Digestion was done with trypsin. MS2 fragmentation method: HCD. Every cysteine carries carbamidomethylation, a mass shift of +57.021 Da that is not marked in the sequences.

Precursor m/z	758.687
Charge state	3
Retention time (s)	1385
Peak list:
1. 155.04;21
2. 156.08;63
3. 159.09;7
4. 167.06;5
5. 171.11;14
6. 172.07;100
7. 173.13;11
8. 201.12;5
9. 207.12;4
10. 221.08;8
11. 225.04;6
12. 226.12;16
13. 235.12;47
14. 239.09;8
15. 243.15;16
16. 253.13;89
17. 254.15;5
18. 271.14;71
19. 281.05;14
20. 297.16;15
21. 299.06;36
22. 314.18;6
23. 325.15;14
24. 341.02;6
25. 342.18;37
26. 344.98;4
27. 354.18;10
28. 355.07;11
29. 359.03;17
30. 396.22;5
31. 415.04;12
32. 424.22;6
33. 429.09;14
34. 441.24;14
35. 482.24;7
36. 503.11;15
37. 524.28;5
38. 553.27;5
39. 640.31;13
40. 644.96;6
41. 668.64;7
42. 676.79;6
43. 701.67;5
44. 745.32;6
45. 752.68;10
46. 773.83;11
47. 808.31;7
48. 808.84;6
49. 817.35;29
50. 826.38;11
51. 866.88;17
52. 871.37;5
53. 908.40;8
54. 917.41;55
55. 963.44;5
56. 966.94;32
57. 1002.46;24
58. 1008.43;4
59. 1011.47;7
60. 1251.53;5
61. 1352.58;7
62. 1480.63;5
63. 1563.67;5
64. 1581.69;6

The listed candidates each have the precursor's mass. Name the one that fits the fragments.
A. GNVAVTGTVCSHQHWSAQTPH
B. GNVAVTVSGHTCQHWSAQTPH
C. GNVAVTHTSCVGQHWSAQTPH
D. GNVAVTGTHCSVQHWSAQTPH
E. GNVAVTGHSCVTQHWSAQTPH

Option: B; peptide: GNVAVTVSGHTCQHWSAQTPH.

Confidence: 0.99
Fragment ions:
172.07: b2
253.13: y2
271.14: b3
156.08: y1
917.41: y16^2
235.12: y2-H2O
342.18: b4
966.94: y17^2
817.35: y14^2
1002.46: y18^2
155.04: b2-NH3
866.88: y15^2
243.15: a3
441.24: b5
171.11: int. VA
325.15: b4-NH3
640.31: y6
826.38: y7
173.13: int. VT-CO
773.83: y13^2
752.68: parent-H2O^3
354.18: y3
908.40: y16-H2O^2
1352.58: y11
668.64: y18^3
159.09: imm. W
482.24: y4
1011.47: b19^2
745.32: y12^2
424.22: b5-NH3
808.84: y14-NH3^2
314.18: a4
676.79: y11^2
1251.53: y10
201.12: int. VT
524.28: b6-H2O
553.27: y5
701.67: y19^3
963.44: y8